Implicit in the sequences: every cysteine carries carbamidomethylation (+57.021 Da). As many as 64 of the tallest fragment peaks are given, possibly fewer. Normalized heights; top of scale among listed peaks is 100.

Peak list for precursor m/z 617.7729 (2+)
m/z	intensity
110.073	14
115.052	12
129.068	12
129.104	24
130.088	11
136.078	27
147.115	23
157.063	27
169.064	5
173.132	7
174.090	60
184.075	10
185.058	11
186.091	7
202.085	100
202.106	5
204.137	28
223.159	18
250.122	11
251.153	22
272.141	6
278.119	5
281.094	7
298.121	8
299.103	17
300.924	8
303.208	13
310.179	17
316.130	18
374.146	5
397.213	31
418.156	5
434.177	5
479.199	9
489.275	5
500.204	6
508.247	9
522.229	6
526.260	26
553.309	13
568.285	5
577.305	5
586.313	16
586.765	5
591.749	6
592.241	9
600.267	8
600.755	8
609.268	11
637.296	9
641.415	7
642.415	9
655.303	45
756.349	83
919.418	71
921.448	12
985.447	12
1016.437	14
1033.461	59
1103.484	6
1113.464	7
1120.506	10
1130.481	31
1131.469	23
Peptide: NSNYTEESYK - confident
PTMs: none
Theoretical neutral mass: 1233.5150 Da
Bond coverage: 8 of 9
Organism: Carnobacterium maltaromaticum
Order not fixed by the main ion series: N1-S2
Fragment assignments:
y1-H2O 129.104
y1-NH3 130.088
Y immonium 136.078
y1 147.115
a2 174.090
b2-H2O 184.075
b2-NH3 185.058
b2 202.085
int NY-CO 250.122
int NY 278.119
b3-H2O 298.121
b3-NH3 299.103
y2 310.179
b3 316.130
y3 397.213
b4 479.199
y4-H2O 508.247
y4 526.260
y5-H2O 637.296
y5 655.303
y6 756.349
y7 919.418
y8-NH3 1016.437
y8 1033.461

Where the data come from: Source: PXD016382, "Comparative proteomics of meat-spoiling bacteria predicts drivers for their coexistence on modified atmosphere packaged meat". Sample conditions: material: bacterial cells; medium: meat simulation medium; time: exponential growth phase. Enzyme: trypsin. Fragmentation: HCD; instrument: Q Exactive HF-X.